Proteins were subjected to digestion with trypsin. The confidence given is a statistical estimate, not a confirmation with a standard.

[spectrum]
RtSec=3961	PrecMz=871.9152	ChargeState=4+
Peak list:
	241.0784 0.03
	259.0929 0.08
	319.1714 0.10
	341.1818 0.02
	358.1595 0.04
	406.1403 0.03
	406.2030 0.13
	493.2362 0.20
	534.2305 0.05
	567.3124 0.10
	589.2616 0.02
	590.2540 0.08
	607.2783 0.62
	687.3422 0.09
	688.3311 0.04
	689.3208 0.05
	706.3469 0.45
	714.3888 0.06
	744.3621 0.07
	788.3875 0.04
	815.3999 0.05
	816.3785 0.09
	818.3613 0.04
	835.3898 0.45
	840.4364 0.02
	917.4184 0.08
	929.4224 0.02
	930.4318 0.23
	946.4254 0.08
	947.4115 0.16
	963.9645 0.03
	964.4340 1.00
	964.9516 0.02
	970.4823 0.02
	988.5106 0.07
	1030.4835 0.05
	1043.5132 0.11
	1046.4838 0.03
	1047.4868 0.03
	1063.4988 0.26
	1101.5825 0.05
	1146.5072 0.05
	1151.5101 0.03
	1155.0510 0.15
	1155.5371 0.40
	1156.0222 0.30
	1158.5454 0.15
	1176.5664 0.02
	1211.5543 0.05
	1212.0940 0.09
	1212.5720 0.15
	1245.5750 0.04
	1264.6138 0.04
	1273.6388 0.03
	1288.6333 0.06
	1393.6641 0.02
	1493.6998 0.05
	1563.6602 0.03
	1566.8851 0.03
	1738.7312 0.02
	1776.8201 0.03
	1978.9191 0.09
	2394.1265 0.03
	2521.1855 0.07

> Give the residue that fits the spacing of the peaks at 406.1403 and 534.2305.
The gap equals 128.0902 and corresponds to lysine (K), which has a residue mass of 128.0950.

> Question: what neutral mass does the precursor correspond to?
Computed: 3483.632 Da. Method: (m/z − 1.00728) × 4.

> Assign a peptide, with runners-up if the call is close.
STGC(cam)KPIADIDSFTEDKLGSADLVEEVNSSGSR (confidence 0.99)

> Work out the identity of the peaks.
internal EE (259.0929) | y3 (319.1714) | internal VEE (358.1595) | b4 (406.1403) | y4 (406.2030) | y5 (493.2362) | b5 (534.2305) | y6-H2O (589.2616) | y6-NH3 (590.2540) | y6 (607.2783) | y7-H2O (688.3311) | y7-NH3 (689.3208) | y7 (706.3469) | b7 (744.3621) | b8 (815.3999) | y8-NH3 (818.3613) | y8 (835.3898) | b9 (930.4318) | y9-H2O (946.4254) | y9-NH3 (947.4115) | y9 (964.4340) | b10 (1043.5132) | y10-NH3 (1046.4838) | y10-NH3 isotope (1047.4868) | y10 (1063.4988) | b22-NH3^2 (1146.5072) | b22^2 (1155.0510) | y22-NH3^2 (1155.5371) | b11 (1158.5454) | y11 (1176.5664) | b23^2 (1211.5543) | y23-H2O^2 (1212.5720) | b12 (1245.5750) | b14 (1493.6998) | b18 (1978.9191) | b24 (2521.1855)

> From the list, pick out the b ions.
b4, b5, b7, b8, b9, b10, b11, b12, b14, b18, b22, b23 and b24.

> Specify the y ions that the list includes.
y3, y4, y5, y6, y7, y8, y9, y10 and y11.

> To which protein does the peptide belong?
T-complex protein 1 subunit delta (SMACR_00605, A0A8S8ZHD3), residues 333 to 365.